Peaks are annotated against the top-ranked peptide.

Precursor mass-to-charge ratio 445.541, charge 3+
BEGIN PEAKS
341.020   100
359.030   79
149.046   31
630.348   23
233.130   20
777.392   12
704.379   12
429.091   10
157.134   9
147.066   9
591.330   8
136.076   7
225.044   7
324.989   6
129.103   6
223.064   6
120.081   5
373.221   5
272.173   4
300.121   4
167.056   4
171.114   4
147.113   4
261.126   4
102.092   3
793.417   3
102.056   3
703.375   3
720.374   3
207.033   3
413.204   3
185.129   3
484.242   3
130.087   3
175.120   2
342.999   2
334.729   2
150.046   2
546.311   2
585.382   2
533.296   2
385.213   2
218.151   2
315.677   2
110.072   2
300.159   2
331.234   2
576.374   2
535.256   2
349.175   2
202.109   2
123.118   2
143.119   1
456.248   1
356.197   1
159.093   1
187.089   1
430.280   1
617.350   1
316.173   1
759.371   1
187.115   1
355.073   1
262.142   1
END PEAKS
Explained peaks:
147.113: y1
262.142: y2
349.175: y3
535.256: y4
129.103: y1-H2O
130.087: y1-NH3
759.371: y6-NH3
102.056: immonium E
110.072: immonium H
136.076: immonium Y
159.093: immonium W
Potential peptides:
#1 YHEEQIWSDK | 90%
Elemental formula: C60H83N15O20 | Calculated mass: 1333.5939 Da | Bonds covered: 4 of 9 | Taxon: Saccharomyces cerevisiae | Precursor neutral mass: 1333.601 Da

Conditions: This sample is of Saccharomyces cerevisiae origin. Sample details: material: mitochondria; genotype: fmp40 deletion; method: Orbitrap Exploris 480, DDA positive mode. Enzyme used for proteolysis: trypsin. The data were collected using HCD fragmentation.